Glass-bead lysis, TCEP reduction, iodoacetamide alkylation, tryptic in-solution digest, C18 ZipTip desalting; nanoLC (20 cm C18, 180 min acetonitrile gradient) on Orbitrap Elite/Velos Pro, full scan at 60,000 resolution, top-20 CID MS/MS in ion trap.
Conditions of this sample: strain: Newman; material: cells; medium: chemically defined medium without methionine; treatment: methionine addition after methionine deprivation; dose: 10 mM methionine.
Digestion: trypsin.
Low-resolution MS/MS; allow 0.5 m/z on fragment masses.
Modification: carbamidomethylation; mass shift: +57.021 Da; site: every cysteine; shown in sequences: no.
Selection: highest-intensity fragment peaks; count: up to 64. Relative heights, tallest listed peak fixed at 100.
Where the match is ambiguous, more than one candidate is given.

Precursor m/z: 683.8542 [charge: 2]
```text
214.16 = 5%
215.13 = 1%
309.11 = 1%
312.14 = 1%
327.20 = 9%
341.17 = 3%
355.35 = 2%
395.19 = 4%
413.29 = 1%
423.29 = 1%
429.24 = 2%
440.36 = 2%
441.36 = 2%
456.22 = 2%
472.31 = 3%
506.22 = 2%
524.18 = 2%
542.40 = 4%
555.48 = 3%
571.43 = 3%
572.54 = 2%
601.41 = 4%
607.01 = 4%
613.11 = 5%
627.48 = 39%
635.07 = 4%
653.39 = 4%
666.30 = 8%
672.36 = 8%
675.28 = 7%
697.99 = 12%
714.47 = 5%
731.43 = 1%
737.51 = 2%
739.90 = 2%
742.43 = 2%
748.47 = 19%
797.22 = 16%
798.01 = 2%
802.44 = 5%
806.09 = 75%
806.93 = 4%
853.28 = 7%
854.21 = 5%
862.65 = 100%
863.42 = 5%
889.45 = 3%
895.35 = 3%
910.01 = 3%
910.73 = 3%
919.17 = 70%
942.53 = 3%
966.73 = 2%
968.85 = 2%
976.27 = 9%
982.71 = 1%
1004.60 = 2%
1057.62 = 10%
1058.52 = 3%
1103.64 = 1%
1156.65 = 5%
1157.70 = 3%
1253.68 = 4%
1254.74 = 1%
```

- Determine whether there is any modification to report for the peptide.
  Yes, specifically a heavy SILAC label on K12.

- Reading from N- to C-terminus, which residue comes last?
  K = lysine.

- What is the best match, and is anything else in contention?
  IPVDEVIEAMDK[+8.0142] [very high, 99%]

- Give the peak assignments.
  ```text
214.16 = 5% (unknown)
215.13 = 1% (unknown)
309.11 = 1% (unknown)
312.14 = 1% (unknown)
327.20 = 9% (unknown)
341.17 = 3% (unknown)
355.35 = 2% (unknown)
395.19 = 4% (unknown)
413.29 = 1% (unknown)
423.29 = 1% (unknown)
429.24 = 2% (unknown)
440.36 = 2% (unknown)
441.36 = 2% (unknown)
456.22 = 2% (unknown)
472.31 = 3% (y4)
506.22 = 2% (unknown)
524.18 = 2% (unknown)
542.40 = 4% (unknown)
555.48 = 3% (unknown)
571.43 = 3% (unknown)
572.54 = 2% (unknown)
601.41 = 4% (y5)
607.01 = 4% (unknown)
613.11 = 5% (unknown)
627.48 = 39% (y11++)
635.07 = 4% (unknown)
653.39 = 4% (b6)
666.30 = 8% (unknown)
672.36 = 8% (unknown)
675.28 = 7% (unknown)
697.99 = 12% (unknown)
714.47 = 5% (y6)
731.43 = 1% (unknown)
737.51 = 2% (unknown)
739.90 = 2% (unknown)
742.43 = 2% (unknown)
748.47 = 19% (b7-H2O)
797.22 = 16% (unknown)
798.01 = 2% (unknown)
802.44 = 5% (unknown)
806.09 = 75% (unknown)
806.93 = 4% (unknown)
853.28 = 7% (unknown)
854.21 = 5% (unknown)
862.65 = 100% (unknown)
863.42 = 5% (unknown)
889.45 = 3% (unknown)
895.35 = 3% (unknown)
910.01 = 3% (unknown)
910.73 = 3% (unknown)
919.17 = 70% (unknown)
942.53 = 3% (y8)
966.73 = 2% (unknown)
968.85 = 2% (unknown)
976.27 = 9% (unknown)
982.71 = 1% (unknown)
1004.60 = 2% (unknown)
1057.62 = 10% (y9)
1058.52 = 3% (y9 isotope)
1103.64 = 1% (unknown)
1156.65 = 5% (y10)
1157.70 = 3% (y10 isotope)
1253.68 = 4% (y11)
1254.74 = 1% (y11 isotope)
```